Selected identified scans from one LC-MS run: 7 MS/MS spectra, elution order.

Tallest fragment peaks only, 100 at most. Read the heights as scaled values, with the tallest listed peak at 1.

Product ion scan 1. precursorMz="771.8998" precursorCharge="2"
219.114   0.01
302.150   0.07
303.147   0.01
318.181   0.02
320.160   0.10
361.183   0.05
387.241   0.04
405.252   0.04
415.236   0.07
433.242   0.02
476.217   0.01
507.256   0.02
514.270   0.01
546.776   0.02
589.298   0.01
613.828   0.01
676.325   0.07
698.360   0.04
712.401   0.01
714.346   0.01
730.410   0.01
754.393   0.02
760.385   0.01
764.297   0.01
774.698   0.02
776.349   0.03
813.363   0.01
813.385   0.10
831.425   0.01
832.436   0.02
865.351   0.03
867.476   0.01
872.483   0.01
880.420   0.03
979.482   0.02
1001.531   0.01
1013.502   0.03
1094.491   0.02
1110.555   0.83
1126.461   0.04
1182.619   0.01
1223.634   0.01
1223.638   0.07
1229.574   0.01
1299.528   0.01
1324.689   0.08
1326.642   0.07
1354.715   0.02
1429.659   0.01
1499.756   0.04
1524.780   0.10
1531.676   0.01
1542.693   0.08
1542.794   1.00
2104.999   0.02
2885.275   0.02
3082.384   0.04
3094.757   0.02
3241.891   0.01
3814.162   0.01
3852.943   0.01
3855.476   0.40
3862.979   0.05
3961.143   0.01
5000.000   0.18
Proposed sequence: FSTIPAIHSIDGER
Posterior probability: 90%
Assignments: [(361.183, "y3"), (476.217, "y4"), (589.298, "y5"), (676.325, "y6"), (698.360, "y13++"), (712.401, "b7-H2O"), (730.410, "b7"), (813.385, "y7"), (867.476, "b8"), (979.482, "y9-H2O"), (1182.619, "b11"), (1542.794, "parent")]
Probably mixed in: VAFVNFTNC(cam)EDAR (2+), giving b3 318.181, y6 764.297, y7 865.351, y9 1126.461

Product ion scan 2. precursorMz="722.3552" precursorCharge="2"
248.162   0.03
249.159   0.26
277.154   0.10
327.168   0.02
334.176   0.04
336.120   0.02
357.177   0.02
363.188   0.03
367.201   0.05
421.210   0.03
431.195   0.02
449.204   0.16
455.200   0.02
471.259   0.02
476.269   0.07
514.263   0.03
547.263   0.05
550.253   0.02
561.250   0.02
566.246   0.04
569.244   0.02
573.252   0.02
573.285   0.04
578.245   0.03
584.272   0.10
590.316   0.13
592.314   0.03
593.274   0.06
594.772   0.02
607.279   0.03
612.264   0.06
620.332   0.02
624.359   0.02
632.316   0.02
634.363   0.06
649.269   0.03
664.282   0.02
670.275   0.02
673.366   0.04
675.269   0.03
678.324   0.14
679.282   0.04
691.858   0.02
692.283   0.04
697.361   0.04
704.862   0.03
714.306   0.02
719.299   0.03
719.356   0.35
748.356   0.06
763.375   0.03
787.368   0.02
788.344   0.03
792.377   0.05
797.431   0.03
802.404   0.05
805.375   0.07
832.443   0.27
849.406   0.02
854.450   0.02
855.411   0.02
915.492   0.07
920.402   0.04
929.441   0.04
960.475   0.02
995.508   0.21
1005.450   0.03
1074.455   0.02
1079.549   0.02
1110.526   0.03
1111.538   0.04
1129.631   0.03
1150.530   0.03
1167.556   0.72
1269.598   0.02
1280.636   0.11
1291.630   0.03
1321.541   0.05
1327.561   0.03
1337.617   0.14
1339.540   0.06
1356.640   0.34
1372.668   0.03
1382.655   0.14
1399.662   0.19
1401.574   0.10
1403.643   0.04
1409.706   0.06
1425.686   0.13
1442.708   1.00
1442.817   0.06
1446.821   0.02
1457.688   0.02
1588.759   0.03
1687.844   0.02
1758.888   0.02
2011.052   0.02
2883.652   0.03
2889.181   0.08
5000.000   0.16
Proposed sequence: YLGDYIENLDTK
Posterior probability: 99%
Assignments: [(248.162, "y2"), (249.159, "a2"), (277.154, "b2"), (334.176, "b3"), (336.120, "internal-GDY"), (357.177, "internal-IEN"), (363.188, "y3"), (421.210, "a4"), (431.195, "b4-H2O"), (449.204, "b4"), (476.269, "y4"), (547.263, "y9-NH3++"), (573.285, "y5-NH3"), (584.272, "y10++"), (590.316, "y5"), (612.264, "b5"), (632.316, "y11-NH3++"), (719.356, "y6"), (832.443, "y7"), (995.508, "y8"), (1110.526, "y9"), (1111.538, "y9 iso1"), (1150.530, "y10-NH3"), (1167.556, "y10"), (1280.636, "y11")]

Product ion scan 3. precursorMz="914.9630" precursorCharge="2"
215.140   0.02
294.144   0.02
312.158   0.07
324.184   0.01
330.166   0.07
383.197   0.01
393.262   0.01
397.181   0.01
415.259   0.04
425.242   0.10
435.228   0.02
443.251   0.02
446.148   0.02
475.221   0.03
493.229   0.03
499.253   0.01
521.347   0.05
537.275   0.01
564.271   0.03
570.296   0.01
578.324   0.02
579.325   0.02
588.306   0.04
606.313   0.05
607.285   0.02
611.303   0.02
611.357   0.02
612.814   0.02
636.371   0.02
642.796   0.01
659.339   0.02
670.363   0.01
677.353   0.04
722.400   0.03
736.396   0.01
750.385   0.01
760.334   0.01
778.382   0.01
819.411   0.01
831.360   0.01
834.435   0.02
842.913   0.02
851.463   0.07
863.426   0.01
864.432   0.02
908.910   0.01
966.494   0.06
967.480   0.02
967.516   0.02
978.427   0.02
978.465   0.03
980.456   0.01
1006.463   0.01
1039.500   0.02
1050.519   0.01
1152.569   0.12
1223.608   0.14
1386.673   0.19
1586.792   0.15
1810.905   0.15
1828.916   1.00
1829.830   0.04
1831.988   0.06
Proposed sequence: EISLYAWDQSDKFVK
Posterior probability: 99%
Assignments: [(215.140, "a2"), (312.158, "b3-H2O"), (330.166, "b3"), (415.259, "a4"), (425.242, "b4-H2O"), (435.228, "internal-SLYA"), (443.251, "b4"), (521.347, "y4"), (588.306, "b5-H2O"), (606.313, "b5"), (636.371, "y5"), (659.339, "b6-H2O"), (677.353, "b6"), (750.385, "y12++"), (834.435, "y7-NH3"), (851.463, "y7"), (863.426, "b7"), (966.494, "y8"), (978.465, "b8"), (1152.569, "y9"), (1223.608, "y10"), (1386.673, "y11"), (1586.792, "y13"), (1828.916, "parent")]

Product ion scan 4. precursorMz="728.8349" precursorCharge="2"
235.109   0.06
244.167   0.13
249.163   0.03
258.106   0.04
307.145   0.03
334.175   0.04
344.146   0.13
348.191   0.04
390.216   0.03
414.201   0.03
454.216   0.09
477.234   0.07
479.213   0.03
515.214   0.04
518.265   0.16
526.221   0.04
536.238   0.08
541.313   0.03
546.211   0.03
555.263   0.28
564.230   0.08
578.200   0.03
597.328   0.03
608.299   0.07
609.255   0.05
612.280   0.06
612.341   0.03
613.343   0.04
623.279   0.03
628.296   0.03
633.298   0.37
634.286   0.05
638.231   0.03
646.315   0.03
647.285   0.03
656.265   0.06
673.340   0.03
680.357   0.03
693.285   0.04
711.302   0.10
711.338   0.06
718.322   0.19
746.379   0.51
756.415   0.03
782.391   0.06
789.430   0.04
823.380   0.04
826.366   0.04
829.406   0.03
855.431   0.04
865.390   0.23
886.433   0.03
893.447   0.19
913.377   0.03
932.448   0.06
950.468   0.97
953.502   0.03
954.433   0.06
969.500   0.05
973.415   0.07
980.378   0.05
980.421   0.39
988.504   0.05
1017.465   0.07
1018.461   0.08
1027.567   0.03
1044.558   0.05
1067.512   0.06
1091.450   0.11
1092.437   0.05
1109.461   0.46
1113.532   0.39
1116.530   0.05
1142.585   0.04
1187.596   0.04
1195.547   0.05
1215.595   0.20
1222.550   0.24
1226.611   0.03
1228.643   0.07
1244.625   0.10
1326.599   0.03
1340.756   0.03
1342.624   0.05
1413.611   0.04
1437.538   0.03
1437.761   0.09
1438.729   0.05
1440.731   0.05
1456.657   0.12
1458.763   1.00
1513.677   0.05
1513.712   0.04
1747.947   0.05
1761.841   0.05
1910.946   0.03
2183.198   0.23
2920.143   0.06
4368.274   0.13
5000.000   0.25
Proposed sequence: DDLYGFLDQNTR
Posterior probability: 90%
Assignments: [(334.175, "internal-LYG"), (344.146, "b3"), (390.216, "y3"), (518.265, "y4"), (536.238, "a5"), (546.211, "b5-H2O"), (564.230, "b5"), (633.298, "y5"), (693.285, "b6-H2O"), (711.302, "b6"), (746.379, "y6"), (893.447, "y7"), (932.448, "y8-H2O"), (950.468, "y8"), (1113.532, "y9"), (1226.611, "y10")]

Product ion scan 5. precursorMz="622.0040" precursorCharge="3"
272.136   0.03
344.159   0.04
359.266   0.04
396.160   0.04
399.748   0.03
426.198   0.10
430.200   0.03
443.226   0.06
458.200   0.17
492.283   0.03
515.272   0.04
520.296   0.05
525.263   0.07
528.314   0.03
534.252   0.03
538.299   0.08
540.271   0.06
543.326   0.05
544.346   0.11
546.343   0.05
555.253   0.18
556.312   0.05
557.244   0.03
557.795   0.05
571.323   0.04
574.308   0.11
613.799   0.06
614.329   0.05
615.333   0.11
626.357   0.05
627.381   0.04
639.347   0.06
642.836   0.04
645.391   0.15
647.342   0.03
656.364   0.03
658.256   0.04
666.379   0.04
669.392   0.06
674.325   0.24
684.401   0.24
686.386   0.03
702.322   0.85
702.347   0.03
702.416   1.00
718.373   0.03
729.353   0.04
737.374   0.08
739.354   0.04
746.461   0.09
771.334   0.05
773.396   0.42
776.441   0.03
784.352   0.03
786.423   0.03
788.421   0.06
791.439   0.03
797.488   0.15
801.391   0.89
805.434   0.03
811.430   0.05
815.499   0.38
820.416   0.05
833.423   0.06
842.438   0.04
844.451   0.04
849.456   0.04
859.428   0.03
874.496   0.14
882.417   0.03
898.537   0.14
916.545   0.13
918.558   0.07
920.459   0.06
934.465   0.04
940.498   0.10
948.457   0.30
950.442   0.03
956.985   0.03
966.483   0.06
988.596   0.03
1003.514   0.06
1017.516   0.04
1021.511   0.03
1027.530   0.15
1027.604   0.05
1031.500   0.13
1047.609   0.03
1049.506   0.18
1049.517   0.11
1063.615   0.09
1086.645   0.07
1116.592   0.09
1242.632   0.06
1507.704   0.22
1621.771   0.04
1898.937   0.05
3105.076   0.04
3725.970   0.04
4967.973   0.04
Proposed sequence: DRGEPFVFTIGTGQVIK
Posterior probability: 99%
Assignments: [(272.136, "b2"), (344.159, "internal-GTGQ"), (359.266, "y3"), (458.200, "b4"), (544.346, "y5"), (555.253, "b5"), (627.381, "y6-H2O"), (645.391, "y6"), (674.325, "a6"), (684.401, "y7-H2O"), (702.322, "b6"), (702.416, "y7"), (773.396, "a7"), (788.421, "y15-NH3++"), (797.488, "y8-H2O"), (801.391, "b7"), (815.499, "y8"), (898.537, "y9-H2O"), (916.545, "y9"), (920.459, "a8"), (948.457, "b8"), (1021.511, "a9"), (1031.500, "b9-H2O"), (1049.506, "b9"), (1063.615, "y10")]

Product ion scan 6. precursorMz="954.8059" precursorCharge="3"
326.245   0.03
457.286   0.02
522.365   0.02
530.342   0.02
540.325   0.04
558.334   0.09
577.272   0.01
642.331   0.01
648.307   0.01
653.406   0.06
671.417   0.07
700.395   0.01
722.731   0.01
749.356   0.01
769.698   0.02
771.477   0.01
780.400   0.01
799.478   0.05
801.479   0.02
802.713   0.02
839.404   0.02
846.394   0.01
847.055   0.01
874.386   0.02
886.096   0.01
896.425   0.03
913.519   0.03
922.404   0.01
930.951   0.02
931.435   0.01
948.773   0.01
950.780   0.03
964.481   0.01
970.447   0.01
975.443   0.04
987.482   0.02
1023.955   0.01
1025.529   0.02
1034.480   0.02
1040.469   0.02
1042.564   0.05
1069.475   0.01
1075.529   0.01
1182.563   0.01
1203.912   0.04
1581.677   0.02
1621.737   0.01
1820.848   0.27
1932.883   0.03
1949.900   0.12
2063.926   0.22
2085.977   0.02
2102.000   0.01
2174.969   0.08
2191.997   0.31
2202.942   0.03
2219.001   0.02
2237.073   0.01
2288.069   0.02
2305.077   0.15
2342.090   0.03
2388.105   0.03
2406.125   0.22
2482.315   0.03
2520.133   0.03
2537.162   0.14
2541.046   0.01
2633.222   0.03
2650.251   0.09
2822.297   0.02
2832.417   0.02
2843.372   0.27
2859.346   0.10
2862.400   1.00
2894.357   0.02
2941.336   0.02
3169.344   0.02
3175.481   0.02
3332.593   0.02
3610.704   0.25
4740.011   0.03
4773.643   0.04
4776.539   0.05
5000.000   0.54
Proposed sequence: VLIMTLQNEPPTLEVC(cam)AEDRDQYK
Posterior probability: 90%
Assignments: [(326.245, "b3"), (457.286, "b4"), (530.342, "a5"), (540.325, "b5-H2O"), (558.334, "b5"), (653.406, "b6-H2O"), (671.417, "b6"), (771.477, "a7"), (799.478, "b7"), (846.394, "y21+++"), (913.519, "b8"), (975.443, "y16++"), (1023.955, "y17-NH3++"), (1025.529, "b9-NH3"), (1042.564, "b9"), (1820.848, "y15"), (1932.883, "y16-NH3"), (1949.900, "y16"), (2063.926, "y17"), (2174.969, "y18-NH3"), (2191.997, "y18"), (2288.069, "y19-NH3"), (2305.077, "y19"), (2388.105, "y20-H2O"), (2406.125, "y20"), (2520.133, "y21-NH3"), (2537.162, "y21"), (2633.222, "y22-NH3"), (2650.251, "y22"), (2862.400, "parent")]

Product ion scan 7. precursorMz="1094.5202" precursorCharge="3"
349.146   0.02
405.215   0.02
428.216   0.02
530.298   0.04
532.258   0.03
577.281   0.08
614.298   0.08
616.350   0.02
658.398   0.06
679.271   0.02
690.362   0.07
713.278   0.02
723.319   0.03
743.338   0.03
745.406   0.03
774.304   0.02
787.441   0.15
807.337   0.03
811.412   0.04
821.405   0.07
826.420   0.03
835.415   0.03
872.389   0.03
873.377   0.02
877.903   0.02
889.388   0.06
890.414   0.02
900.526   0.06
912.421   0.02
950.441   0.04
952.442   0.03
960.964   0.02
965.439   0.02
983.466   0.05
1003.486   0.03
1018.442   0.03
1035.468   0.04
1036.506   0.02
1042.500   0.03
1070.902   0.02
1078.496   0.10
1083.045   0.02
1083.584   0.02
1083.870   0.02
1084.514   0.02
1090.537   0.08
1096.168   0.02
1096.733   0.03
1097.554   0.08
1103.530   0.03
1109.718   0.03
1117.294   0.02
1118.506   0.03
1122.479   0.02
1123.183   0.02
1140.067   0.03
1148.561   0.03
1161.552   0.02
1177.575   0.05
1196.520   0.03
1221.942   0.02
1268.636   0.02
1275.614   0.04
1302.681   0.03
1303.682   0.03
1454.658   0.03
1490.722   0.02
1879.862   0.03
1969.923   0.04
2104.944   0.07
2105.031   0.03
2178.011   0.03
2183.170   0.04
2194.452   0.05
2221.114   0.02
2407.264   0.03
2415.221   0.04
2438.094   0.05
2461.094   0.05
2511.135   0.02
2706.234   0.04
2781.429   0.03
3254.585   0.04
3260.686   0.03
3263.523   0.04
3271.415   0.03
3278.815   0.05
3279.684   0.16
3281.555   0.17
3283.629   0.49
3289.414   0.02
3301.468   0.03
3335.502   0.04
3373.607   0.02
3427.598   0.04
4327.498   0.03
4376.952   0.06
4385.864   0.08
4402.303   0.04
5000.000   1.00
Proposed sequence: GAMGFILMYDITNEESFNAVQDWC(cam)TQIK
Posterior probability: 90%
Assignments: [(577.281, "b6"), (690.362, "b7"), (821.405, "b8"), (835.415, "y6"), (950.441, "y7"), (1035.468, "y17++"), (1078.496, "y8"), (1177.575, "y9"), (2104.944, "b19"), (2461.094, "y20")]

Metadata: In terms of species, the sample is from Adineta vaga. Recorded for this sample: material: whole animal soluble protein extract. Enzymatic digestion was performed using trypsin. Recorded on timsTOF Pro.